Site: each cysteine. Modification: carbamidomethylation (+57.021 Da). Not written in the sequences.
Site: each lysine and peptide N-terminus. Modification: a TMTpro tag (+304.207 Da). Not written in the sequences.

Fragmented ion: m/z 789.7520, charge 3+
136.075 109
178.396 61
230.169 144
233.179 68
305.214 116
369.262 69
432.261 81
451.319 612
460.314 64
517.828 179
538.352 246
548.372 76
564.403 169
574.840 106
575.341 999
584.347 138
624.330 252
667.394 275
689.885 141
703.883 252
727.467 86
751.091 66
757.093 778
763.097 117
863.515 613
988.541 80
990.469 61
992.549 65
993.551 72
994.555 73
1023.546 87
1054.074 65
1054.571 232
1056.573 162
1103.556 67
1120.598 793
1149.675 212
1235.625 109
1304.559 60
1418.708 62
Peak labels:
m/z 451.319: y1 +K
m/z 538.352: y2 +S
m/z 667.394: y3 +E
m/z 863.515: y5 +PV
m/z 432.261: y5^2
m/z 1023.546: y6 +C
m/z 1120.598: y7 +P
m/z 1235.625: y8 +D
m/z 369.262: b1^2 +K
m/z 624.330: b5^2
m/z 460.314: b3-H3PO4^2
m/z 517.828: b4-H3PO4^2
m/z 1149.675: b5-H3PO4
m/z 575.341: b5-H3PO4^2
m/z 703.883: b7-H3PO4^2
m/z 757.093: prec-H3PO4^3
m/z 305.214: intact tag
Peptide matches:
- KLS[Phospho]DDPCPVESK: 99%
Chemical formula: C81[13C]21H171N18[15N]6O34PS
Calculated monoisotopic mass: 2366.2375 Da
Precursor error: -1.4 ppm
Intensity explained: 72%
Bonds covered: 8 of 11
Source protein: Mediator of RNA polymerase II transcription subunit 14 (MED14, O60244)
Position in protein: 615-626
Neutral mass: 2366.234 Da
Residues whose order the peaks leave open: L2-D4, P8-V9

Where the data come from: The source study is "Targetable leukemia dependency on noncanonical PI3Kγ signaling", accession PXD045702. Source organism: Homo sapiens. Experimental condition: extract: phosphopeptide enrichment (Fe-NTA). Proteins were digested with trypsin. MS instrument: Orbitrap Fusion Lumos | fragmentation: HCD.